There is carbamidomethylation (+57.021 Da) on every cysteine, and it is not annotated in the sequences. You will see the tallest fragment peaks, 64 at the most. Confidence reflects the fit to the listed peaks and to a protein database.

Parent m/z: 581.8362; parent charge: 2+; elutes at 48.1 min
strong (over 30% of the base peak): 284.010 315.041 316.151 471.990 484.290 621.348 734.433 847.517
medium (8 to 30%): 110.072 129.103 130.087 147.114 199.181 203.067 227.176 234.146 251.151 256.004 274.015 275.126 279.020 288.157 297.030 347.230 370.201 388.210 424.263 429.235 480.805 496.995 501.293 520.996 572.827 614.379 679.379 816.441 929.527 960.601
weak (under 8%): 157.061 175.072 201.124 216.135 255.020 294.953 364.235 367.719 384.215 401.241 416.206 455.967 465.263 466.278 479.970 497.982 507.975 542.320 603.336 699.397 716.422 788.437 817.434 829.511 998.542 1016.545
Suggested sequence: SDILLHHLSK
Match confidence: very high, 99%
Not ruled out: n/a
Mods: none
Precursor mass error: +6.2 ppm
Cleavages seen: 8 of 9
Protein match: Protein AKNAD1 (AKNAD1, Q5T1N1)
Location: 110-119
Measured neutral mass: 1161.658 Da
Fragment matches: {"b3": 316.151, "y6": 734.433, "y5": 621.348, "y7": 847.517, "y4": 484.290, "y2": 234.146, "b4": 429.235, "y8(2+)": 480.805, "int LH": 251.151, "y1-18": 129.103, "y1": 147.114, "b7": 816.441, "int LHH": 388.210, "b2": 203.067, "int HH": 275.126, "y7(2+)": 424.263, "precursor-18(2+)": 572.827, "b8": 929.527, "int IL-28": 199.181, "y3": 347.230, "int LLHH": 501.293, "b6": 679.379, "y1-17": 130.087, "H immonium": 110.072, "y8": 960.601, "a3": 288.157, "int IL": 227.176, "a2": 175.072, "y6-18": 716.422, "y6(2+)": 367.719, "y4-18": 466.278, "a4": 401.241, "y5-18": 603.336, "y7-18": 829.511, "b5": 542.320, "b8(2+)": 465.263, "y2-18": 216.135, "b9-18": 998.542, "int LLH": 364.235, "int LS": 201.124}

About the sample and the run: In terms of species, the sample is from Homo sapiens. Fragmentation technique: HCD.